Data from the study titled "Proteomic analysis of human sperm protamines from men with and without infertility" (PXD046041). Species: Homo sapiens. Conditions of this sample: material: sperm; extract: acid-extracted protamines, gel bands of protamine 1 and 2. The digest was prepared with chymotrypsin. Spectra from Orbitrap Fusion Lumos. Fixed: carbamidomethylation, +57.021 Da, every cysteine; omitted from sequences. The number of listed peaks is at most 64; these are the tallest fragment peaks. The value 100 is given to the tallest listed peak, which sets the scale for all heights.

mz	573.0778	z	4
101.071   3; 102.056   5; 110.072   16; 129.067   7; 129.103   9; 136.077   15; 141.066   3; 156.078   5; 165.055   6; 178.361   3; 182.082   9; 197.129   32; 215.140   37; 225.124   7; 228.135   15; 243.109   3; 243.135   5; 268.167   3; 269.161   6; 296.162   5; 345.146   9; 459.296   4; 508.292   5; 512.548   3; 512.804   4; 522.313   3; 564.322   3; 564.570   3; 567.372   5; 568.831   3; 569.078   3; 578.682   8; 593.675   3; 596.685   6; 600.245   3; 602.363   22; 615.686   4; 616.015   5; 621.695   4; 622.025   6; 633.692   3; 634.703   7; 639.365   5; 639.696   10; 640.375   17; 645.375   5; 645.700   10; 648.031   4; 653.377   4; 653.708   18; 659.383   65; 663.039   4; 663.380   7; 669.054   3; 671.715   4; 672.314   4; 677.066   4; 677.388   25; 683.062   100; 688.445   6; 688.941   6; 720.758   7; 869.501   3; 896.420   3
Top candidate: ELAGNASRDNKKTRIIPRHL (confidence 0.99)
Modified residues: none; Matched intensity: 56%; Bonds covered: 10 of 19; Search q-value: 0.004; Protein match: Histone H2A type 1-A (H2AC1, Q96QV6); Protein's organism: Homo sapiens; Measured neutral mass: 2288.282 Da; Order not shown by the fragments: S7-D9, N10-K11, K12-I16, P17-R18, H19-L20
Fragment assignments:
101.071   3 int. AG-CO; 102.056   5 a1; 110.072   16 imm(H); 129.067   7 int. AG; 129.103   9 n/a; 136.077   15 n/a; 141.066   3 n/a; 156.078   5 n/a; 165.055   6 n/a; 178.361   3 n/a; 182.082   9 n/a; 197.129   32 n/a; 215.140   37 a2; 225.124   7 b2-H2O; 228.135   15 n/a; 243.109   3 int. AGN; 243.135   5 b2; 268.167   3 n/a; 269.161   6 y2; 296.162   5 b3-H2O; 345.146   9 n/a; 459.296   4 y11+++; 508.292   5 n/a; 512.548   3 y18++++; 512.804   4 y18++++ isotope; 522.313   3 y4; 564.322   3 n/a; 564.570   3 n/a; 567.372   5 y9++; 568.831   3 n/a; 569.078   3 n/a; 578.682   8 y14+++; 593.675   3 n/a; 596.685   6 n/a; 600.245   3 n/a; 602.363   22 y15+++; 615.686   4 n/a; 616.015   5 n/a; 621.695   4 n/a; 622.025   6 n/a; 633.692   3 n/a; 634.703   7 n/a; 639.365   5 n/a; 639.696   10 n/a; 640.375   17 y16+++; 645.375   5 n/a; 645.700   10 n/a; 648.031   4 n/a; 653.377   4 n/a; 653.708   18 n/a; 659.383   65 y17+++; 663.039   4 n/a; 663.380   7 n/a; 669.054   3 n/a; 671.715   4 n/a; 672.314   4 n/a; 677.066   4 n/a; 677.388   25 n/a; 683.062   100 y18+++; 688.445   6 y11++; 688.941   6 y11++ isotope; 720.758   7 y19+++; 869.501   3 n/a; 896.420   3 b9-H2O